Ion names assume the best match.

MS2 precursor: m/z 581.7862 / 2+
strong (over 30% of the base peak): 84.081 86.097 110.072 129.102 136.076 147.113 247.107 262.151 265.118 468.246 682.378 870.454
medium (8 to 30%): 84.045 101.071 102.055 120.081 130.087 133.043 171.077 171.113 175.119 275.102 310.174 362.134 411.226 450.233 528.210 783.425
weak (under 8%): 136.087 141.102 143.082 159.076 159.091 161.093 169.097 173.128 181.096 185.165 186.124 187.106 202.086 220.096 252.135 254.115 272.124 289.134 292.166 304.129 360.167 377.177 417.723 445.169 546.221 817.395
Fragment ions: imm. Y = 136.076; y1-H2O = 129.102; a2 = 265.118; y4 = 468.246; imm. L/I = 86.097; imm. K-NH3 = 84.081; y8 = 870.454; y1 = 147.113; y6 = 682.378; y2 = 310.174; imm. E-H2O = 84.045; y7 = 783.425; a1 = 102.055; b2-H2O = 275.102; y4-H2O = 450.233; y1-NH3 = 130.087; y3 = 411.226; b3-H2O = 362.134; int IG = 171.113; int GT = 159.076; y2-H2O = 292.166
Best match: EYSTTIGTYK
Match probability: 99%
Elemental formula: C52H79N11O19
Calculated mass: 1161.5554 Da
Intensity explained: 63%
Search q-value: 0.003
Source protein: DUF885 domain-containing protein (DPMN_139419, A0A9D4G8J4)
Residues: 611-620
Measured neutral mass: 1161.558 Da

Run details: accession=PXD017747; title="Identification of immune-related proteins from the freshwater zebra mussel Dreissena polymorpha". Sample from Dreissena polymorpha. Proteolytic enzyme: trypsin. Measured on Q Exactive HF.